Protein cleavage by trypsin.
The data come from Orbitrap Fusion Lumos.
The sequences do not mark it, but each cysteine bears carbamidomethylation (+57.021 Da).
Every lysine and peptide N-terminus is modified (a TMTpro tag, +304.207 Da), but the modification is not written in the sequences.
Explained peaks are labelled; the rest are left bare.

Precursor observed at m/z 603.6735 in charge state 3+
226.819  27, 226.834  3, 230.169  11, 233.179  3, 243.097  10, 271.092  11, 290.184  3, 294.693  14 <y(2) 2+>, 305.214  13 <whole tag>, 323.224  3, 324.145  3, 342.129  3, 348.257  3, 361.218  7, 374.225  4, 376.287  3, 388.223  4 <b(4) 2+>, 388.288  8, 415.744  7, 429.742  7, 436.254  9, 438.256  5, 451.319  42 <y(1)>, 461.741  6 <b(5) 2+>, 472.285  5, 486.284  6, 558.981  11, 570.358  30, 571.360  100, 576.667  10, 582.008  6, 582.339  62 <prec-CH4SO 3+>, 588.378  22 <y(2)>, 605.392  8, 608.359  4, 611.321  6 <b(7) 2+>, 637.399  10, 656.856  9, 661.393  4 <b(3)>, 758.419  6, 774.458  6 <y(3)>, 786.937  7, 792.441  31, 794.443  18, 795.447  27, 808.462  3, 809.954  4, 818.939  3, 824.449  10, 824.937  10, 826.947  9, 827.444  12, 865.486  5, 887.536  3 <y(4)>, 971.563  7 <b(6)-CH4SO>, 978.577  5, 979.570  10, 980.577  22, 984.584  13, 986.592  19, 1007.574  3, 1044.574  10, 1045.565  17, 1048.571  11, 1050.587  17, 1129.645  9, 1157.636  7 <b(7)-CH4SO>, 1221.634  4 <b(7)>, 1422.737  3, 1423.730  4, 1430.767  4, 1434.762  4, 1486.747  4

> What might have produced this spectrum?
RAENM[Oxidation]LWHK (99%)

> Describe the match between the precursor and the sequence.
From the calculated m/z, 603.6744, an error of -1.4 ppm follows.

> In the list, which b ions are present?
b3, b4, b5 and b7.

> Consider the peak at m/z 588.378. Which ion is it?
m/z: 588.378 | Ion: y(2) | Description: the last 2 residues (HK), charge 1+

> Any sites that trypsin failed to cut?
Count: 1. Location: after R1.